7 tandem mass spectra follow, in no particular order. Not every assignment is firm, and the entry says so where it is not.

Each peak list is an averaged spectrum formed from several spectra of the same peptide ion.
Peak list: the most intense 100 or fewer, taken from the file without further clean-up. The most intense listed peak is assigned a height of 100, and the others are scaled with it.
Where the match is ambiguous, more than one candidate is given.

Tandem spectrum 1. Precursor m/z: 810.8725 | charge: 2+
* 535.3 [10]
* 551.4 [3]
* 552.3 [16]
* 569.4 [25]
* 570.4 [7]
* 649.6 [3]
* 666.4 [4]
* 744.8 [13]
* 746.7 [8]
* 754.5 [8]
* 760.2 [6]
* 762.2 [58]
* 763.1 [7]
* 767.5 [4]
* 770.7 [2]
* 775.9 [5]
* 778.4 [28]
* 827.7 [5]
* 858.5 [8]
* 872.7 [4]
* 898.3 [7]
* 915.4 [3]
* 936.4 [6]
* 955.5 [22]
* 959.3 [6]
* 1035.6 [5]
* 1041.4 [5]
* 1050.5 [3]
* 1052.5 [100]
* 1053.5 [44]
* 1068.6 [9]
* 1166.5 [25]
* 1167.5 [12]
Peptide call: INNINPPSS(ph)DINSR
Conf.: 45%
Could also be: INNINPPS(ph)SDINSR (40%)
Positional isomers that this scan does not fully resolve.
Peak annotations, assuming the first: 551.4 (b5-H2O), 552.3 (b5-NH3), 569.4 (b5), 570.4 (b5 M+1), 649.6 (b6-NH3), 666.4 (b6), 760.2 (y7-H3PO4), 762.2 (parent-H3PO4 2+), 858.5 (y7), 955.5 (y8), 1052.5 (y9), 1053.5 (y9 M+1), 1068.6 (y10-H3PO4), 1166.5 (y10), 1167.5 (y10 M+1)

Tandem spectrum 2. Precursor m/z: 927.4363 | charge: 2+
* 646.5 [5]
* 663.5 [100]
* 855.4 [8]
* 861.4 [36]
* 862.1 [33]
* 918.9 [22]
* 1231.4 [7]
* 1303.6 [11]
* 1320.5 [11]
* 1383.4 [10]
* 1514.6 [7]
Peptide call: NIINNNS(ph)NNLGGINFR
Conf.: 60%
Could also be: -
Peak annotations: 646.5 (y6-NH3), 663.5 (y6), 861.4 (y15-H2O 2+), 1231.4 (b11-NH3), 1320.5 (b13-H3PO4), 1514.6 (b14-H2O)

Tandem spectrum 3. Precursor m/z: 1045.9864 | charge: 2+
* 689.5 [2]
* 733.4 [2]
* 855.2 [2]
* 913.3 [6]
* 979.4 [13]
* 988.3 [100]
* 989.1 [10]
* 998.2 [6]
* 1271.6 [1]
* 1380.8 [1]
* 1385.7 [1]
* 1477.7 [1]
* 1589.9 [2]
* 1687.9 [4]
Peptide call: EHHPIHS(ph)NEQIVELNSK
Conf.: 80%
Could also be: EHHPIHSNEQIVELNS(ph)K (10%)
Positional isomers that this scan does not fully resolve.
Peak annotations, assuming the first: 689.5 (y6), 733.4 (b6-H2O), 913.3 (y15 2+), 1271.6 (b10-H2O), 1385.7 (b11-NH3), 1589.9 (y14-H3PO4), 1687.9 (y14)

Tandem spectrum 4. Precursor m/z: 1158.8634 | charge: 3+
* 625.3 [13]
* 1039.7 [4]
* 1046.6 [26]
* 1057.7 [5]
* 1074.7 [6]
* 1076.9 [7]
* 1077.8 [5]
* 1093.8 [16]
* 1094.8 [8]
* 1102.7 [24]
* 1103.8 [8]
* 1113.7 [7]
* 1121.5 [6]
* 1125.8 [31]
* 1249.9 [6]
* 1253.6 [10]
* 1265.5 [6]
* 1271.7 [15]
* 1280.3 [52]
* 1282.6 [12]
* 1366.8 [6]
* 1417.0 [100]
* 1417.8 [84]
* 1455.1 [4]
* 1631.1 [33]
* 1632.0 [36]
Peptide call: TIEDAISWIELLDETENMTDEELKDVNT(ph)K
Conf.: 20%
Could also be: TIEDAISWIELLDETENMT(ph)DEELKDVNTK (20%); TIEDAISWIELLDET(ph)ENMTDEELKDVNTK (20%)
Positional isomers that this scan does not fully resolve.
Peak annotations, assuming the first: 625.3 (b6-H2O), 1057.7 (y9-H3PO4), 1102.7 (y18 2+), 1253.6 (b11-H2O or y10-NH3), 1271.7 (b11), 1280.3 (y21 2+), 1366.8 (b12-H2O), 1417.0 (y23 2+), 1631.1 (y27 2+)

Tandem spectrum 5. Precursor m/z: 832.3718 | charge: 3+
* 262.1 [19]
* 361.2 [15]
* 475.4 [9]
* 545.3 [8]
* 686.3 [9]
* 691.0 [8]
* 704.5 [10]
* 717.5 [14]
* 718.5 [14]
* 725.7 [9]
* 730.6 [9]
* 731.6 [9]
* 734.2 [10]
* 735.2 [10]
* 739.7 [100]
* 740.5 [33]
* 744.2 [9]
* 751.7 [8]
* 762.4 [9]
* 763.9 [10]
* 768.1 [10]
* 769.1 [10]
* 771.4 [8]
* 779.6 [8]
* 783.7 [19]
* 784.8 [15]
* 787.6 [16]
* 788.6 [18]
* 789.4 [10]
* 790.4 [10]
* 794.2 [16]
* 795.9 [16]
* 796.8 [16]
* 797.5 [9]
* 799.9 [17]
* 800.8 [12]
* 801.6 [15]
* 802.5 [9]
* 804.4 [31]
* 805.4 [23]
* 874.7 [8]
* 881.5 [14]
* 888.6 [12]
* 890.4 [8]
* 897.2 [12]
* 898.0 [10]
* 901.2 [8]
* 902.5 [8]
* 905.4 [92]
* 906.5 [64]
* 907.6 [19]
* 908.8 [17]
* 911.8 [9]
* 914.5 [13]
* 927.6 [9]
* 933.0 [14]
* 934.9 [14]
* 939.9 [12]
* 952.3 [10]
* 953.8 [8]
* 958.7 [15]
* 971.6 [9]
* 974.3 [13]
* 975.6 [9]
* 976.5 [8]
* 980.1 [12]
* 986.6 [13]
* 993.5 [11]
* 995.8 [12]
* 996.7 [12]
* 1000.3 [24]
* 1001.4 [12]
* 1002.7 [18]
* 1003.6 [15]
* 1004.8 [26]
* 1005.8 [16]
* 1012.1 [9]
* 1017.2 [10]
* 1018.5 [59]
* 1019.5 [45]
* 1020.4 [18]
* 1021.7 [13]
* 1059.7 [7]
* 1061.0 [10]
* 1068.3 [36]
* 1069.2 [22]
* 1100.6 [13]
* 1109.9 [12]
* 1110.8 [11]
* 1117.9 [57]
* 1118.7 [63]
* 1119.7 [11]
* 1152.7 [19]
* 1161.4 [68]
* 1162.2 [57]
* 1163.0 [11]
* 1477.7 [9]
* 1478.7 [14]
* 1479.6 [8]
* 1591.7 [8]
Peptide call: VC(cam)DLGSASDISENEITSY(ph)LVSR
Conf.: 95%
Could also be: -
Peak annotations: 262.1 (y2), 361.2 (y3), 545.3 (b5), 717.5 (y5), 739.7 (y12 2+ or b14 2+), 795.9 (y13 2+ or b15 2+), 804.4 (y6), 897.2 (y15 2+), 905.4 (y7 or b9), 1004.8 (y18 2+), 1018.5 (y8 or b10), 1061.0 (y19 2+), 1068.3 (b19 2+), 1117.9 (b20 2+), 1118.7 (y20 2+), 1161.4 (b21 2+), 1477.7 (y12 or b14)

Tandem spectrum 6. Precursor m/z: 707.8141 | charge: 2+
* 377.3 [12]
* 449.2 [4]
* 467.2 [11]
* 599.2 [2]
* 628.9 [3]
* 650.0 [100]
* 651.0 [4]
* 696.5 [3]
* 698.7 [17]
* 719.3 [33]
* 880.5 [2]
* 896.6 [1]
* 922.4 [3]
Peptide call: TSNS(ph)LLDNLSDR
Conf.: 25%
Could also be: TS(ph)NSLLDNLSDR (20%); T(ph)SNSLLDNLSDR (10%)
Positional isomers that this scan does not fully resolve.
Peak annotations, assuming the first: 377.3 (y3), 696.5 (b6), 698.7 (parent-H2O 2+), 719.3 (y6)

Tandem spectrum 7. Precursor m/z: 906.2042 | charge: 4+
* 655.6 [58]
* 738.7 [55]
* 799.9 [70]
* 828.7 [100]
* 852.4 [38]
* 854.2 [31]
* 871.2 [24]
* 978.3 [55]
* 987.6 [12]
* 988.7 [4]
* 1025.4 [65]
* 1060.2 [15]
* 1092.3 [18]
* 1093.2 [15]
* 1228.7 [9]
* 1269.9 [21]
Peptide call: TIDNSNEVNKIIEVHDNIPS(ph)PIIKDYYNKR
Conf.: 80%
Could also be: -
Peak annotations: 655.6 (y10 2+), 854.2 (b15 2+), 978.3 (y16-H3PO4 2+), 1025.4 (b18 2+), 1060.2 (y26 3+), 1092.3 (y18-H3PO4 2+ or y27-H2O 3+), 1228.7 (b11), 1269.9 (b23-H3PO4 2+)

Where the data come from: The biological material was derived from Plasmodium falciparum. The fragments were produced by CID. Fragment tolerance: 0.5 m/z.